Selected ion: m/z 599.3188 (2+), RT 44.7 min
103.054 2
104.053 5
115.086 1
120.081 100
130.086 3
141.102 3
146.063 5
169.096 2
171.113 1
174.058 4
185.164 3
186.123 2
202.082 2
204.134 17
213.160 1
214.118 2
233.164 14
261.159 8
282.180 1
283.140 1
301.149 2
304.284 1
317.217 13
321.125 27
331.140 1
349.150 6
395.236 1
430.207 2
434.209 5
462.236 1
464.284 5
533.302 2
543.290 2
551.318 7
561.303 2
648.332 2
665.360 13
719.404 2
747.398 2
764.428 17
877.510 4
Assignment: [Acetyl]-MFLVNSFLKG
Assignment confidence: secure, 99%
Competing matches: none found
PTMs: acetylation on the N-terminus
Formula: C57H88N12O14S
Monoisotopic mass: 1196.6264 Da
Precursor mass error: -2.8 ppm
Matched intensity: 92%
Cleavages seen: 8 of 9
Precursor neutral mass: 1196.623 Da
Residues whose order the peaks leave open: K9-G10
Peak labels:
104.05 → imm M
120.08 → imm F
146.06 → a1
174.06 → b1
185.16 → int LV-CO
186.12 → y2-H2O
202.08 → int NS
204.13 → y2
213.16 → int LV
214.12 → int VN
233.16 → int FL-CO
261.16 → int FL
283.14 → int VNS-H2O
301.15 → int VNS
317.22 → y3
321.13 → b2
331.14 → int NSF-H2O
349.15 → int NSF
434.21 → b3
462.24 → int NSFL
464.28 → y4
533.30 → y5-H2O
551.32 → y5
648.33 → y6-NH3
665.36 → y6
747.40 → y7-NH3
764.43 → y7
877.51 → y8

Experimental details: Derived from Homo sapiens. Experimental condition: run type: fraction series; strain: HCCLM3; material: cells; health: hepatocellular carcinoma; method: Q Exactive, data-dependent LC-MS/MS. Fragmented using HCD.